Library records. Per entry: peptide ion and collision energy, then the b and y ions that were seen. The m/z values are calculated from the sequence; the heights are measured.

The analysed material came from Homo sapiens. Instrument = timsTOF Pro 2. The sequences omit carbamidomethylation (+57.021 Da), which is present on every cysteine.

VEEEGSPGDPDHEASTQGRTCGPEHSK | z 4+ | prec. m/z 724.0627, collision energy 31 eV
229.118;44% [b2] 358.161;62% [b3] 487.203;65% [b4] 544.225;54% [b5] 631.257;41% [b6] 814.351;56% [y7]
883.361;100% [b17²⁺] 891.403;83% [y16²⁺] 1120.461;5% [b21²⁺] 1131.993;49% [y21²⁺]

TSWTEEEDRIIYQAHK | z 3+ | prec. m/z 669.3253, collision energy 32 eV
284.172;26% [y2] 355.209;25% [y3] 375.166;42% [b3] 514.804;30% [y8²⁺] 572.317;34% [y9²⁺] 605.257;24% [b5]
636.838;26% [y10²⁺] 646.331;47% [y5] 701.360;32% [y11²⁺] 765.881;100% [y12²⁺] 816.405;23% [y13²⁺] 863.342;15% [b7]
872.499;43% [y7] 909.444;68% [y14²⁺] 952.961;32% [y15²⁺] 1028.600;9% [y8]

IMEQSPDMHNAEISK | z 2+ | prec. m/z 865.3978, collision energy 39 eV
234.145;66% [y2] 245.132;37% [b2] 476.271;100% [y4] 589.265;68% [b5] 661.352;39% [y6] 929.451;57% [y8]
1069.444;33% [b9] 1141.531;48% [y10] 1228.563;27% [y11] 1496.651;55% [b13]

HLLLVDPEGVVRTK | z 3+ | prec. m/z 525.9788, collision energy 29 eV
251.150;26% [b2] 330.214;44% [y6²⁺] 364.234;33% [b3] 404.262;12% [y3] 443.261;44% [y8²⁺] 459.258;41% [b8²⁺]
477.318;49% [b4] 500.775;5% [y9²⁺] 503.330;29% [y4] 537.303;33% [b10²⁺] 550.309;43% [y10²⁺] 576.387;46% [b5]
602.398;53% [y5] 659.420;100% [y6] 663.393;21% [y12²⁺] 691.414;77% [b6] 788.462;64% [y7] 788.466;55% [b7]
885.515;55% [y8] 974.531;28% [b9] 1000.542;16% [y9] 1099.611;10% [y10] 1212.695;17% [y11]

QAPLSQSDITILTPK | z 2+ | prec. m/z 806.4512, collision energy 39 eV
244.166;48% [y2] 297.156;39% [b3] 345.213;71% [y3] 458.297;37% [y4] 497.272;50% [b5] 571.381;78% [y5]
672.429;48% [y6] 785.513;42% [y7] 827.389;24% [b8] 900.540;28% [y8] 940.473;67% [b9] 987.572;59% [y9]
1041.521;33% [b10] 1115.631;100% [y10] 1154.605;56% [b11] 1202.663;75% [y11] 1267.689;5% [b12] 1368.737;36% [b13]
1412.800;27% [y13]

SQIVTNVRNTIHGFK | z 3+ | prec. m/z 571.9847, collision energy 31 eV
216.098;58% [b2] 294.181;51% [y2] 329.182;45% [b3] 351.203;57% [y3] 428.250;30% [b4] 488.262;39% [y4]
506.780;64% [b9²⁺] 536.307;47% [y9²⁺] 593.328;61% [y10²⁺] 601.346;62% [y5] 643.852;51% [y11²⁺] 682.376;11% [b12²⁺]
693.386;100% [y12²⁺] 702.393;25% [y6] 742.409;51% [b7] 749.928;94% [y13²⁺] 784.421;43% [b14²⁺] 816.436;43% [y7]
898.510;19% [b8] 972.537;23% [y8] 1113.601;30% [b10] 1226.685;24% [b11] 1286.696;18% [y11]

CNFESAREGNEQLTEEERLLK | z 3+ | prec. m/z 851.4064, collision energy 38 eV
529.382;50% [y4] 711.789;100% [b12²⁺] 779.907;73% [y13²⁺] 787.467;45% [y6] 916.510;57% [y7] 1001.514;56% [y17²⁺]
1017.557;34% [y8] 1130.642;21% [y9] 1139.569;53% [y19²⁺]

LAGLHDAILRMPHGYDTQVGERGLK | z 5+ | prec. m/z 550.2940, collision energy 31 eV
355.234;34% [b4] 379.730;14% [y7²⁺] 473.319;17% [y4] 494.283;26% [y9²⁺] 530.817;28% [b10²⁺] 551.796;100% [y10²⁺]
596.337;43% [b11²⁺] 602.362;7% [y5] 607.320;67% [b6] 633.328;34% [y11²⁺] 659.383;45% [y6] 661.839;55% [y12²⁺]
678.357;30% [b7] 730.368;18% [y13²⁺] 758.452;52% [y7] 886.510;32% [y8] 931.473;26% [b17²⁺] 979.007;27% [y17²⁺]
987.558;28% [y9]

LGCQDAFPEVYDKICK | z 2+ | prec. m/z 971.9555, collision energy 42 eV
420.228;44% [y3] 459.202;46% [b4] 548.323;79% [y4] 574.229;52% [b5] 663.349;82% [y5] 792.334;40% [b7]
826.413;100% [y6] 889.387;55% [b8] 925.481;93% [y7] 1018.430;29% [b9] 1151.577;46% [y9] 1298.645;65% [y10]
1369.682;40% [y11]

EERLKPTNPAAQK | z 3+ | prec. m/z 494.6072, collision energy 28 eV
257.653;50% [y5²⁺] 346.208;54% [y3] 377.216;82% [b6²⁺] 413.725;57% [y8²⁺] 415.194;26% [b3] 417.246;47% [y4]
427.740;57% [b7²⁺] 477.772;63% [y9²⁺] 484.762;96% [b8²⁺] 514.298;100% [y5] 528.278;79% [b4] 533.288;48% [b9²⁺]
568.807;19% [b10²⁺] 604.325;62% [b11²⁺] 628.341;33% [y6] 656.373;49% [b5] 668.354;70% [b12²⁺] 729.389;43% [y7]
753.425;43% [b6] 826.442;52% [y8] 968.516;37% [b8] 1207.643;27% [b11]

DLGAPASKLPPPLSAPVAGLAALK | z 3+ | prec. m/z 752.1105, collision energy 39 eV
229.118;39% [b2] 286.140;69% [b3] 357.177;55% [b4] 454.230;72% [b5] 524.295;54% [b11²⁺] 525.267;23% [b6]
572.377;58% [y6] 604.374;64% [y13²⁺] 612.299;37% [b7] 643.414;28% [y7] 652.900;61% [y14²⁺] 701.427;61% [y15²⁺]
740.394;53% [b8] 839.535;46% [y9] 853.478;100% [b9] 901.051;35% [y19²⁺] 910.572;40% [y10] 949.577;77% [y20²⁺]
950.531;61% [b10] 997.604;44% [y11] 1013.607;50% [y22²⁺] 1047.583;40% [b11] 1110.688;27% [y12] 1207.741;30% [y13]
1304.794;23% [y14] 1401.846;5% [y15] 1415.789;26% [b15]